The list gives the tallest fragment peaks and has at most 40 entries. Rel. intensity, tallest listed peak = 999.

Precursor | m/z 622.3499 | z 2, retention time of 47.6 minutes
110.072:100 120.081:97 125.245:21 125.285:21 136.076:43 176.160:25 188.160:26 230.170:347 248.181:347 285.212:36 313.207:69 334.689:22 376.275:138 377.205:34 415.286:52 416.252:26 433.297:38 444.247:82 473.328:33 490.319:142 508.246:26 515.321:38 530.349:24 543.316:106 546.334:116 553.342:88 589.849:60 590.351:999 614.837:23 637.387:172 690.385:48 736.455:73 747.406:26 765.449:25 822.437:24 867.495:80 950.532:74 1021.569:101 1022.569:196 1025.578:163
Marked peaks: 120.081 -> imm. F; 230.170 -> intact tag; 376.275 -> y1; 377.205 -> b1; 415.286 -> y2-H2O; 433.297 -> y2; 444.247 -> b2-CH4SO; 490.319 -> y3; 508.246 -> b2; 543.316 -> b3-CH4SO; 590.351 -> precursor-CH4SO++; 637.387 -> y4; 690.385 -> b4-CH4SO; 736.455 -> y5; 747.406 -> b5-CH4SO; 867.495 -> y6
Interpretation: (tmt)-M(ox)MVFGGK(tmt)
Assignment confidence: very strong

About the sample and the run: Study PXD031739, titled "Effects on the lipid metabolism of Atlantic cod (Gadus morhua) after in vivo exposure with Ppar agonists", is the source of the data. Origin (species): Gadus morhua. Sample details: material: liver. Peptides were produced with trypsin as the protease. MS2 spectra: HCD, acquired on Q Exactive.